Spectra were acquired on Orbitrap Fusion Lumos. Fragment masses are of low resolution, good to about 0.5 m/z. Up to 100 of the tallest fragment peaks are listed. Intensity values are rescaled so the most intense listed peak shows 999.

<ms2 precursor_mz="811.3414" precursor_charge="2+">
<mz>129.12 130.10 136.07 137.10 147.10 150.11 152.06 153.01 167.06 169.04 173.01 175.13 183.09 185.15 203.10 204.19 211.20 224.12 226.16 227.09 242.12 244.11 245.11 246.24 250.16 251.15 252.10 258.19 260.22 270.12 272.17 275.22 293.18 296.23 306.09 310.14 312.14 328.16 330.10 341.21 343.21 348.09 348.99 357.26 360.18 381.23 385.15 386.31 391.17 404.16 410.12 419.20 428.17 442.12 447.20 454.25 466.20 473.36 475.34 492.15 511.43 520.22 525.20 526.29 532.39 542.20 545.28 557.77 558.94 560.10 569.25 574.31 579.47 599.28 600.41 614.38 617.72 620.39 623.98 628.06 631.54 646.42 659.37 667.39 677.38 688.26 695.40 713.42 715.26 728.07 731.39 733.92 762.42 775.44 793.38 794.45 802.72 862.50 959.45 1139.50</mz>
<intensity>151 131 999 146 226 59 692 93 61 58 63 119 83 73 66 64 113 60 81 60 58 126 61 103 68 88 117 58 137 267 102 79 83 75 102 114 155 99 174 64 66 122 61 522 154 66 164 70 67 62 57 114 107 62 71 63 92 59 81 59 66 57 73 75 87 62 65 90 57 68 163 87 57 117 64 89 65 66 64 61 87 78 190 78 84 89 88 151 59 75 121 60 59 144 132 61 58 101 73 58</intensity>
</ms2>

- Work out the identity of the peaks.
  y1 +K	147.10
y2 +V	246.24
y3 +N	360.18
y4 +L	473.36
y5 +T	574.31
y6 +N	688.26
y7 +S	775.44
y8 +S	862.50
y10 +YN	1139.50
y1-H2O	129.12
y3-NH3	343.21
y9-NH3	959.45
b3-H3PO4	270.12
b4-H3PO4	385.15
a2	211.20
Imm-Y	136.07

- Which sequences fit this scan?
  {"S[Phospho]AEDYNSSNTLNVK": 0.95}

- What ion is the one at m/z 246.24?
  m/z: 246.24 | Ion: y2 | Description: the last 2 residues (VK), charge 1+

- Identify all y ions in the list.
  y1, y2, y3, y4, y5, y6, y7, y8 and y10.

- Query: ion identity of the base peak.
  Ion Imm-Y is the peak at m/z 136.07: the immonium ion of tyrosine.

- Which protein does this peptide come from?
  Serine/threonine-protein kinase PAK 1 (Pak1, O88643), residues 149 to 162.